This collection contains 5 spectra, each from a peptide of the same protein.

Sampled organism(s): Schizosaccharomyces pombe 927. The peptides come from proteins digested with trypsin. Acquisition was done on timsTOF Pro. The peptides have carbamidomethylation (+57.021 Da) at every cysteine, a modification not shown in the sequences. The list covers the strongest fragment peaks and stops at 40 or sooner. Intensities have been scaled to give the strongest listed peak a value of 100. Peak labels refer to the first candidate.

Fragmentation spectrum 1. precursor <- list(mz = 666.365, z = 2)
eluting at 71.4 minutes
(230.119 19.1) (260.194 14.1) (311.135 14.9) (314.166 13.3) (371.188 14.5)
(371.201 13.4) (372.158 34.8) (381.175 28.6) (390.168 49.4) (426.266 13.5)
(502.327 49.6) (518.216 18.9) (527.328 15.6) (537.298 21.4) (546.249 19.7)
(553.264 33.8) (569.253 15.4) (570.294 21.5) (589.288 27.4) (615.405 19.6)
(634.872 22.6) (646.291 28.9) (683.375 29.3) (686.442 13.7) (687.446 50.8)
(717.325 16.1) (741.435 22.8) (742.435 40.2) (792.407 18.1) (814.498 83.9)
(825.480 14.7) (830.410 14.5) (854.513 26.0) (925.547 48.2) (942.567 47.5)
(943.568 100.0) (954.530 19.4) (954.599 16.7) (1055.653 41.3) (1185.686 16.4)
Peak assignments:
260.194  y2
502.327  y4
615.405  y5
686.442  y6
814.498  y7
942.567  y8
1055.653  y9
390.168  b3
646.291  b5
717.325  b6
830.410  b7
925.547  y8-NH3
372.158  b3-H2O
Sequence: M(+15.99)ELQQAIEIIK
Est. probability: 99%
Alternative assignments: none in contention

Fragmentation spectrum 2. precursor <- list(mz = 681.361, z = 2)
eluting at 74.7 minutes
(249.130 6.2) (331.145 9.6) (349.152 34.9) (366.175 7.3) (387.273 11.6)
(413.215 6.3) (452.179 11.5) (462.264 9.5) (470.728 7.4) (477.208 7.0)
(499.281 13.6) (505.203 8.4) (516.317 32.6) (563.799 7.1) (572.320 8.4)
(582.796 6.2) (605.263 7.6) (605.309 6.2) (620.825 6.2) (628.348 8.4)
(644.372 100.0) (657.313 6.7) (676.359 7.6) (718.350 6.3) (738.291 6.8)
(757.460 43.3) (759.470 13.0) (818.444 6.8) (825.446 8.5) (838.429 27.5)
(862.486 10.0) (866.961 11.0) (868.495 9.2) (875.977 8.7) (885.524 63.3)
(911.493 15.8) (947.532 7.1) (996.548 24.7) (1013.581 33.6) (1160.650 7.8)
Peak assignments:
387.273  y3
516.317  y4
644.372  y5
757.460  y6
885.524  y7
1013.581  y8
1160.650  y9
349.152  b3
477.208  b4
605.263  b5
718.350  b6
499.281  y4-NH3
868.495  y7-NH3
996.548  y8-NH3
572.320  y9-NH3^2+
331.145  b3-H2O
Sequence: NSFQQLQELVR
Est. probability: 99%
Alternative assignments: none in contention

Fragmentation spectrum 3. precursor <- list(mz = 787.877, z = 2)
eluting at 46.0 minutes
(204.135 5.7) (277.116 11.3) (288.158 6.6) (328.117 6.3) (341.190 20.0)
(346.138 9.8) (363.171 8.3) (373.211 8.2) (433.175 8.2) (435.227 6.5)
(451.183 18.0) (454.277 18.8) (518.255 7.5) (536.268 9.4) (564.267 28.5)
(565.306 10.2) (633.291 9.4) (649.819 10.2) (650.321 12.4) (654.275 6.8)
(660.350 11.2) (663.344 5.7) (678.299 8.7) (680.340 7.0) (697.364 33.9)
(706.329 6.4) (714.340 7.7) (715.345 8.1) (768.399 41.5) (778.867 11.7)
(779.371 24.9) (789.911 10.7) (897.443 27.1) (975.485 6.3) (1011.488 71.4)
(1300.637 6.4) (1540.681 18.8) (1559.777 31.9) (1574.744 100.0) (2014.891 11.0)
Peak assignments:
204.135  y2
341.190  y3
454.277  y4
697.364  y6
768.399  y7
897.443  y8
1011.488  y9
649.819  y12^2+
714.340  y13^2+
277.116  b2
451.183  b4
564.267  b5
678.299  b6
565.306  y5-H2O
680.340  y6-NH3
346.138  b3-H2O
433.175  b4-H2O
536.268  a5
778.867  precursor-H2O^2+
779.371  precursor-NH3^2+
1574.744  precursor
650.321  y12^2+ isotope
Sequence: FESSLNEANELHGK
Est. probability: 99%
Alternative assignments: none in contention

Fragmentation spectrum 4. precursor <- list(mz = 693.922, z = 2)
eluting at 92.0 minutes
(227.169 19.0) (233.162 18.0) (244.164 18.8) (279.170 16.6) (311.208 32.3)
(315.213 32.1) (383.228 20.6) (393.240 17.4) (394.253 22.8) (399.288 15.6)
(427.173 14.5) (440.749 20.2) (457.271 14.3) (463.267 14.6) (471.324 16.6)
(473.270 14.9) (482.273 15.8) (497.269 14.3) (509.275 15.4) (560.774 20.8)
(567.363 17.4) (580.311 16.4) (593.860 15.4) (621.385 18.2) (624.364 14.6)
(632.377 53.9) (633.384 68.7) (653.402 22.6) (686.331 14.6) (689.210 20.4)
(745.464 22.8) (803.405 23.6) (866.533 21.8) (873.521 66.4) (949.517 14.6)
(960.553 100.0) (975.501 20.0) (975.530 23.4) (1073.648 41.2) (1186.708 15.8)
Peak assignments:
632.377  y6
745.464  y7
873.521  y8
960.553  y9
1073.648  y10
1186.708  y11
593.860  y11^2+
624.364  b6-H2O
Sequence: SIILSQLPAAVFK
Est. probability: 99%
Alternative assignments: none in contention

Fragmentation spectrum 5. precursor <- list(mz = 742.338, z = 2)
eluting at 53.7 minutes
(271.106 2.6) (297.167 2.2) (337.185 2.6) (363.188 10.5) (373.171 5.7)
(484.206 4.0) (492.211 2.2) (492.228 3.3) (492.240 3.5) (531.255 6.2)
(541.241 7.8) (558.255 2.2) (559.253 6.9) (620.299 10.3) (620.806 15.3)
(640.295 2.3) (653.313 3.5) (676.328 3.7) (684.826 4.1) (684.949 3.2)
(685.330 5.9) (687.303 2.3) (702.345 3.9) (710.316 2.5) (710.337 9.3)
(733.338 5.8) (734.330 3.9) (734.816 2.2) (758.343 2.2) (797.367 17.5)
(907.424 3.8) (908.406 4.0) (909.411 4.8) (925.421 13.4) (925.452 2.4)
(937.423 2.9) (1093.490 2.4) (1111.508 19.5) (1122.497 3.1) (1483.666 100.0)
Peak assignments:
363.188  y3
492.228  y4
710.337  y6
797.367  y7
925.421  y8
1111.508  y9
620.299  y10^2+
684.826  y11^2+
373.171  b3
559.253  b4
687.303  b5
907.424  y8-H2O
908.406  y8-NH3
1093.490  y9-H2O
541.241  b4-H2O
531.255  a4
733.338  precursor-H2O^2+
1483.666  precursor
620.806  y10^2+ isotope
685.330  y11^2+ isotope
Sequence: DEKWQSAFESEK
Est. probability: 99%
Alternative assignments: none in contention

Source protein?
MICOS complex subunit mic60 (mic60, O59725).

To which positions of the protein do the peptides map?
FESSLNEANELHGK (225-238), DEKWQSAFESEK (273-284), NSFQQLQELVR (349-359), SIILSQLPAAVFK (461-473), MELQQAIEIIK (525-535).

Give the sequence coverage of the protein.
Of the 550 residues in the protein, the peptides cover 61, or 11%.